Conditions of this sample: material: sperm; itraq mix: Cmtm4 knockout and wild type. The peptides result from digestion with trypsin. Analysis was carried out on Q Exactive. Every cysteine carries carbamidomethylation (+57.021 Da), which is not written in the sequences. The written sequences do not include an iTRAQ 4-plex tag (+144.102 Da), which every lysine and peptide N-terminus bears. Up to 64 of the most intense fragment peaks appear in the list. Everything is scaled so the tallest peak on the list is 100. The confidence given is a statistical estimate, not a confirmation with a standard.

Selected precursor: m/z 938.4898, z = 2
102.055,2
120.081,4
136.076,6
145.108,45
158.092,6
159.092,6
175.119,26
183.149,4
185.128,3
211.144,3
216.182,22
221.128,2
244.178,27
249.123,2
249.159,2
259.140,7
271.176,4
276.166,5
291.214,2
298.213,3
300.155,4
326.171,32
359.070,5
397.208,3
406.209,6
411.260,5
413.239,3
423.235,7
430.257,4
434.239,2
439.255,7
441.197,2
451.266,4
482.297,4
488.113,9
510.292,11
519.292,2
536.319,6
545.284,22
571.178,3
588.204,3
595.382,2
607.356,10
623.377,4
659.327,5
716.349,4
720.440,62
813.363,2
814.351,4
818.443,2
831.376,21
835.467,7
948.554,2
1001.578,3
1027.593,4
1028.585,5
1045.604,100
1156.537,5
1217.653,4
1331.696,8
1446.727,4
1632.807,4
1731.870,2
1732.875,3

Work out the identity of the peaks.
y1 at 175.119, y2 at 276.166, y3 at 423.235, y4 at 536.319, y5 at 607.356, y6 at 720.440, y7 at 835.467, y8 at 948.554, y9 at 1045.604, y11 at 1217.653, y12 at 1331.696, y13 at 1446.727, y14 at 1632.807, b1 at 244.178, b2 at 430.257, b3 at 545.284, b4 at 659.327, b5 at 716.349, b6 at 831.376, b9 at 1156.537, y1-17 at 158.092, y2-17 at 259.140, y3-17 at 406.209, y4-17 at 519.292, y7-17 at 818.443, y9-18 at 1027.593, y9-17 at 1028.585, b6-18 at 813.363, b6-17 at 814.351, a1 at 216.182, int. PL-28 at 183.149, int. IA at 185.128, int. PL at 211.144, int. FT-28 at 221.128, int. FT at 249.123, int. IAL at 298.213, int. DIA at 300.155, int. DPL at 326.171, int. LDIA at 413.239, int. PLDI at 439.255, int. DPLD at 441.197, int. PLDIA at 510.292, int. PLDIAL at 623.377, imm F at 120.081, imm W at 159.092, whole tag at 145.108

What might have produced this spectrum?
1) VWDNGDPLDIALFTR: 0.99

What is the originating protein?
Flavin-containing monooxygenase (Gm4846, B2RWH8), residues 225 to 239.